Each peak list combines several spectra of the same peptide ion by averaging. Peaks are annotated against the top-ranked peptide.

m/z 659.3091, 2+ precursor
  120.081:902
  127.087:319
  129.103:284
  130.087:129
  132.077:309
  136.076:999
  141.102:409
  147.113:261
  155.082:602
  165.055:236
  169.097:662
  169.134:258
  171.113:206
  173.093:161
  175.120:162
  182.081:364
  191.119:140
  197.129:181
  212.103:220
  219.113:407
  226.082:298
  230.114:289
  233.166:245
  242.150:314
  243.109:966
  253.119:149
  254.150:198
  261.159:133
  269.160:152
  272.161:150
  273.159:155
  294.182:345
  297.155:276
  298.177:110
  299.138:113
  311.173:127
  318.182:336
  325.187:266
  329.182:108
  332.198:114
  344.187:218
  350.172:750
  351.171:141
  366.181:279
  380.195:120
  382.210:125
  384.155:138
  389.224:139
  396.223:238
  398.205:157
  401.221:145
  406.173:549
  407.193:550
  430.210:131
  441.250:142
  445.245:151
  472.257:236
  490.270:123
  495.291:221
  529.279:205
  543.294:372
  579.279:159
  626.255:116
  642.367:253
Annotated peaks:
182.081: y1
253.119: y2
350.172: y3
407.193: y4
579.279: y6
243.109: b2
406.173: b3
626.255: b5
226.082: b2-NH3
212.103: internal TAG-H2O
230.114: internal TAG
254.150: internal GIT-H2O
272.161: internal GIT
297.155: internal AGPA
384.155: internal YYG
136.076: imm. Y
351.171: y3 iso1
Leading candidate: NQYYGITAGPAY
Est. probability: 99%
Mods: none | Formula: C61H84N14O19 | Calculated monoisotopic mass: 1316.6037 Da | Intensity explained: 36% | Bond coverage: 8 of 11 | From protein: Outer membrane protein X (ompX, P0A917) | Location: 83-94 | Taxon: Escherichia coli

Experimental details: organism=Escherichia coli. Fragmentation: HCD.